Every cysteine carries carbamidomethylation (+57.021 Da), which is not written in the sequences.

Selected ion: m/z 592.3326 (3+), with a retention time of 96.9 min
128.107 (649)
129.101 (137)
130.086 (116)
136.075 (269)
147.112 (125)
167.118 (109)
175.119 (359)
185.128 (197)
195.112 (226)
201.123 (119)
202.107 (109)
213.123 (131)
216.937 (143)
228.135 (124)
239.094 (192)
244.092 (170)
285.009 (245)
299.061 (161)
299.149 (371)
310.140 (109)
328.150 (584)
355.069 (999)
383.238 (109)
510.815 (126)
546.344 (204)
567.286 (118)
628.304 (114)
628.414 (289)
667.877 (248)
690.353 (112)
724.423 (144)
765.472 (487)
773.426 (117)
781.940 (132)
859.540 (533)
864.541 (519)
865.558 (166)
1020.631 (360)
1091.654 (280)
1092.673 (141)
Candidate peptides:
1. [+42.0106]-LGDLNEAGVVHNLLIR (75%)
2. something else (25%)
Precursor neutral mass: 1773.976 Da
Annotated peaks:
175.119 → y1
628.414 → y5
765.472 → y6
383.238 → y6++
864.541 → y7
1020.631 → y9
510.815 → y9++
667.877 → y12++
724.423 → y13++
781.940 → y14++
213.123 → b2
328.150 → b3
773.426 → y14-NH3++
195.112 → b2-H2O
310.140 → b3-H2O
128.107 → a1
185.128 → a2
228.135 → LN internal
244.092 → NE internal

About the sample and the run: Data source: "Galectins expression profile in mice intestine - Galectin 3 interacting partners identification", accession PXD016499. Sample source (organism): Mus musculus. Sample details: strain: C57BL/6; material: jejunum enterocytes. For digestion, trypsin was used. Note that fragmentation was by HCD.